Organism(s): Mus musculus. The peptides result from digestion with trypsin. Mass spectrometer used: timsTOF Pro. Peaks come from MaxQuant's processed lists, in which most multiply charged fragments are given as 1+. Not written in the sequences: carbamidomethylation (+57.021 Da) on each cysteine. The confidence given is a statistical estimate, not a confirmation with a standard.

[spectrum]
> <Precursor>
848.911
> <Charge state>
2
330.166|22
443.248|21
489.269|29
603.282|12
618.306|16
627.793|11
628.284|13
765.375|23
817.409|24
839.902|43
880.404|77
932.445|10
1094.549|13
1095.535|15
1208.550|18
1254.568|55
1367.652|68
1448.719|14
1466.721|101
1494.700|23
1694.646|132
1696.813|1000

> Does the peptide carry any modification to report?
Yes, it has hydroxyisobutyrylation on K6.

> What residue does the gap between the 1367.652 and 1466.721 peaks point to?
Difference 99.069, in line with valine (V) (residue mass 99.068).

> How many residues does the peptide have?
14 residues.

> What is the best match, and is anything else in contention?
TEVLCK[hydroxyisobutyryl]DFEDGIGK (very likely)

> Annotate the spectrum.
mz,ion
1696.813,prec
1466.721,y12
880.404,y8
1367.652,y11
1254.568,y10
839.902,prec-H2O++
489.269,y5
817.409,b6
765.375,y7
330.166,b3
443.248,b4
1208.550,b9
618.306,y6
1448.719,y12-H2O
1094.549,y9
603.282,b5
627.793,y10++
932.445,b7

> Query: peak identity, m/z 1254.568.
You are looking at y10 at m/z 1254.568, which corresponds to the last 10 residues (CKDFEDGIGK), charge 1+.